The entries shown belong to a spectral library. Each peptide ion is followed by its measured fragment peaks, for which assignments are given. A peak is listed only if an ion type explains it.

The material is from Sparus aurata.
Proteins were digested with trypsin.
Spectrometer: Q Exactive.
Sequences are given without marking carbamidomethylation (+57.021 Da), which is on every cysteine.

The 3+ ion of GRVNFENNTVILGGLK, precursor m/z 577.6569
- 120.081|820 = immonium F
- 129.102|446 = y1-H2O
- 130.086|283 = y1-NH3
- 147.112|456 = y1
- 173.128|337 = int. TV-CO
- 183.112|141 = int. TV-H2O
- 201.122|211 = int. TV
- 228.133|186 = int. LGG
- 229.092|120 = int. NN
- 260.196|99 = y2
- 314.206|96 = int. TVI
- 317.217|133 = y3
- 341.217|215 = int. ILGG
- 374.238|604 = y4
- 427.240|317 = b4
- 487.322|708 = y5
- 507.739|116 = b9-H2O++
- 508.237|124 = b9-H2O++ M+1
- 546.314|222 = a5
- 574.308|386 = b5
- 600.405|999 = y6
- 675.356|146 = a6
- 699.472|613 = y7
- 703.349|499 = b6
- 800.520|204 = y8
- 817.392|353 = b7
- 914.412|102 = b8-NH3
- 931.434|214 = b8
Estimated probability: 99%

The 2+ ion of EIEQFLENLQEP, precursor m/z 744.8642
- 116.071|999 = y1
- 120.081|275 = immonium F
- 200.139|54 = int. NL-CO
- 215.138|259 = a2
- 225.123|120 = b2-H2O
- 227.102|676 = y2-H2O
- 228.133|76 = int. NL
- 230.112|56 = int. EQ-CO
- 240.097|169 = int. EQ-H2O
- 242.149|158 = int. LQ
- 243.133|156 = b2
- 244.092|67 = int. EN
- 245.112|44 = y2
- 258.108|344 = int. EQ
- 261.159|41 = int. FL
- 339.165|81 = int. LEN-H2O
- 354.164|111 = b3-H2O
- 355.159|66 = y3-H2O
- 356.191|59 = int. NLQ
- 357.175|94 = int. LEN
- 371.191|120 = int. IEQ
- 372.172|47 = b3
- 387.167|65 = int. EQF-H2O
- 390.201|47 = int. FLE
- 405.176|46 = int. EQF
- 470.259|44 = int. LENL
- 482.223|140 = b4-H2O
- 485.234|59 = int. ENLQ
- 518.259|66 = int. IEQF
- 629.291|165 = b5-H2O
- 647.301|178 = b5
- 742.372|54 = b6-H2O
- 760.385|91 = b6
- 889.425|61 = b7
- 1003.469|83 = b8
- 1116.553|58 = b9
Estimated probability: 99%

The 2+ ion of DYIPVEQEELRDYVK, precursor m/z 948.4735
- 136.075|204 = immonium Y
- 147.112|266 = y1
- 169.133|191 = int. PV-CO
- 197.127|102 = int. PV
- 246.180|91 = y2
- 251.101|446 = a2
- 279.096|720 = b2
- 326.169|66 = int. PVE
- 392.179|44 = b3
- 409.242|70 = y3
- 654.820|72 = y10++
- 680.373|49 = y5
- 744.374|64 = y12-NH3++
- 752.881|999 = y12++
- 793.449|57 = y6
- 809.426|64 = y13++
- 922.502|43 = y7
- 939.945|42 = p-NH3++
- 1051.536|70 = y8
- 1179.594|154 = y9
- 1308.627|163 = y10
- 1390.685|51 = y11-NH3
- 1407.708|53 = y11
- 1408.703|60 = y11 M+1
- 1487.730|84 = y12-NH3
- 1504.756|893 = y12
- 1749.829|45 = b14
Estimated probability: 99%